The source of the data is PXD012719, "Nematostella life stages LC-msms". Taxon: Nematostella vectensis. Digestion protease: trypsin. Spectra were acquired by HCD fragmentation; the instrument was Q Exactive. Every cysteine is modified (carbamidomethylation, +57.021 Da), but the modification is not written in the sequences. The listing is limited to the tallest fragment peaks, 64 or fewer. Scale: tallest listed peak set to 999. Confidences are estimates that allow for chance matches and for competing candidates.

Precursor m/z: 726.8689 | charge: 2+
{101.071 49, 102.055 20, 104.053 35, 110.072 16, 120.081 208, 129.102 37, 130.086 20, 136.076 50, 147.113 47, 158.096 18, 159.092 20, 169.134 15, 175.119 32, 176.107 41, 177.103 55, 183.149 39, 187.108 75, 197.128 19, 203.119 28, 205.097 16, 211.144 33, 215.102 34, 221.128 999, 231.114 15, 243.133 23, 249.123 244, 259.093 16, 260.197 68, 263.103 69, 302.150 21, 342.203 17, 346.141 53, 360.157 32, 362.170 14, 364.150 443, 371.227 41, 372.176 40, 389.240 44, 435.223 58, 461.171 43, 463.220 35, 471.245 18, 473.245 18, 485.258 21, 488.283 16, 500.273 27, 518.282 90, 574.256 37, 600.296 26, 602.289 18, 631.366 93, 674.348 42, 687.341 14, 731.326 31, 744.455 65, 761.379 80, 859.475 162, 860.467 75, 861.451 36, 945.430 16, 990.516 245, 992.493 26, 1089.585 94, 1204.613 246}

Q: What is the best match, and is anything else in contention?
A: TFDVMDIIEELK, probability 0.99

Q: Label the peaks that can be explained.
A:
- 147.11: y1
- 260.20: y2
- 389.24: y3
- 518.28: y4
- 631.37: y5
- 744.46: y6
- 859.48: y7
- 990.52: y8
- 1089.59: y9
- 1204.61: y10
- 249.12: b2
- 364.15: b3
- 463.22: b4
- 129.10: y1-H2O
- 130.09: y1-NH3
- 371.23: y3-H2O
- 500.27: y4-H2O
- 231.11: b2-H2O
- 346.14: b3-H2O
- 221.13: a2
- 435.22: a4
- 187.11: DV-CO internal
- 215.10: DV internal
- 243.13: IE internal
- 259.09: EE internal
- 263.10: FD internal
- 342.20: DII internal
- 360.16: MDI internal
- 362.17: FDV internal
- 372.18: IEE internal
- 461.17: DVMD internal
- 471.25: DIIE internal
- 473.25: MDII internal
- 485.26: IIEE internal
- 102.06: imm E
- 104.05: imm M
- 120.08: imm F